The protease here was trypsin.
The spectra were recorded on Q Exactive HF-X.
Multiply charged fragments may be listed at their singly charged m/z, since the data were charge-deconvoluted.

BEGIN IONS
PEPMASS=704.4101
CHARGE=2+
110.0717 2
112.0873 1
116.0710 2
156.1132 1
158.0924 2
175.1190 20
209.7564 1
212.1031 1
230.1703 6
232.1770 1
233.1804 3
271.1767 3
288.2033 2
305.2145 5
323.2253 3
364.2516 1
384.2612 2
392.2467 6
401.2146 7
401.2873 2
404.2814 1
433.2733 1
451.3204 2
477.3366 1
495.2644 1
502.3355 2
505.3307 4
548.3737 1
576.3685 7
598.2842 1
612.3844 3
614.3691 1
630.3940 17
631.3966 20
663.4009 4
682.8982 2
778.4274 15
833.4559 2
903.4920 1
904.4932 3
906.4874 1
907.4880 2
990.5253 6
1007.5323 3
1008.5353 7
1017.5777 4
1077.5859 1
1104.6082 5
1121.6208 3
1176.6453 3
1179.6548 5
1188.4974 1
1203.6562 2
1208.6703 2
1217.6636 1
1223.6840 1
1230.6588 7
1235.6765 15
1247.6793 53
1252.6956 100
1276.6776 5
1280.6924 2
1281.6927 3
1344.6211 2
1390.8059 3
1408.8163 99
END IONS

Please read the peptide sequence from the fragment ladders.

The precursor at m/z 704.4101 with charge 2+ has a neutral mass of 1406.806 Da.

y ions read from the C-terminal end; the starting point is water plus a proton (19.018):
y1 175.1190: +156.1012 = R
y2 288.2033: +113.0843 = L/I
y3 401.2873: +113.0840 = L/I
y4 502.3355: +101.0482 = T
y5 630.3940: +128.0585 = Q
y? 903.4920: +273.0980 = a gap that may be C(+57.02) + L/I, or S + W (this step gives no order)
The gap from the last y ion to the whole peptide (MH+) is 504.32, which corresponds to a gap that may be L/I + S, or T + V, after taking off the terminal +304.21 (this step gives no order)

b series | from N-terminus | start H+ (1.007):
b1 392.2467: +391.2394 = S with the terminal +304.21
b2 505.3307: +113.0840 = L/I
b3 576.3685: +71.0378 = A
b4 663.4009: +87.0324 = S
b5 778.4274: +115.0265 = D
b6 906.4874: +128.0600 = Q
b7 1007.5323: +101.0449 = T
The whole peptide (MH+ - H2O) lies 382.27 above the last b ion, matching residues not identified by this step

The peptide in the match is (tmtpro)-SLASDQTLIR, at 1406.805 Da by calculation. The ladders do not distinguish L from I.

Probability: 0.99
Assigned peaks:
175.1190 → y1
288.2033 → y2
401.2873 → y3
502.3355 → y4
630.3940 → y5
903.4920 → y8
392.2467 → b1
505.3307 → b2
576.3685 → b3
663.4009 → b4
778.4274 → b5
906.4874 → b6
1007.5323 → b7
158.0924 → y1-NH3
271.1767 → y2-NH3
384.2612 → y3-NH3
612.3844 → y5-H2O
364.2516 → a1
477.3366 → a2
548.3737 → a3
112.0873 → immonium R-NH3
305.2145 → whole tag